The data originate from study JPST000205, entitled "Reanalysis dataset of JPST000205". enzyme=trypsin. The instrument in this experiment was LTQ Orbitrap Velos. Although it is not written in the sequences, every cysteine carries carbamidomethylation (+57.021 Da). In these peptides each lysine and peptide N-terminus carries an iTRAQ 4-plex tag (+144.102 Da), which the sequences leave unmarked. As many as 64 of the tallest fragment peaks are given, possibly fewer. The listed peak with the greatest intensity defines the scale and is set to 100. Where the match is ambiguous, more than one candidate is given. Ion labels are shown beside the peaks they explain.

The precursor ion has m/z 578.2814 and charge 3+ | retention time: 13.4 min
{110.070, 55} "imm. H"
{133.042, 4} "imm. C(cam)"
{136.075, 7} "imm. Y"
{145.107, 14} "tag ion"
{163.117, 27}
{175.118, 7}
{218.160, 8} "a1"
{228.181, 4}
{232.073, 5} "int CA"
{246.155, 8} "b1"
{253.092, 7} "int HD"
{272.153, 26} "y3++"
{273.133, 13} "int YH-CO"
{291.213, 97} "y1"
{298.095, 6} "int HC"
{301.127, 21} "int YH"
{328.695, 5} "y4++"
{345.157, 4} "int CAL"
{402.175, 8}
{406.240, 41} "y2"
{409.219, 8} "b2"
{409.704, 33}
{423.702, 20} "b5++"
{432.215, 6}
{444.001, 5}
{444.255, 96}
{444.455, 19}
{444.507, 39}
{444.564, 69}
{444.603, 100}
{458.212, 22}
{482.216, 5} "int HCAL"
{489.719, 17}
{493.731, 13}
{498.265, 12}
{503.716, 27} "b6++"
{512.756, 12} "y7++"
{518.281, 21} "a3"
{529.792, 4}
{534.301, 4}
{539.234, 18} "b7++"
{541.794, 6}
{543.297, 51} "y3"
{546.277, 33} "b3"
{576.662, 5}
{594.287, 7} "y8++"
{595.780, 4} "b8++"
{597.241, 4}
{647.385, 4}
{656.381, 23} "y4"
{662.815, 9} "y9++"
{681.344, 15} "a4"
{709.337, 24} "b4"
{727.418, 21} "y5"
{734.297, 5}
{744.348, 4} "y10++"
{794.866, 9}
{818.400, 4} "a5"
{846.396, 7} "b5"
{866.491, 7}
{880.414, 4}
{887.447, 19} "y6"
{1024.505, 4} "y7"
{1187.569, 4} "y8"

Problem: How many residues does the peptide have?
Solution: Number of residues: 11.

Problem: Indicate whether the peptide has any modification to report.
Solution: No, none to report.

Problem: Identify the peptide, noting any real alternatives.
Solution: TYHYHCALHDK
Reliability: 90%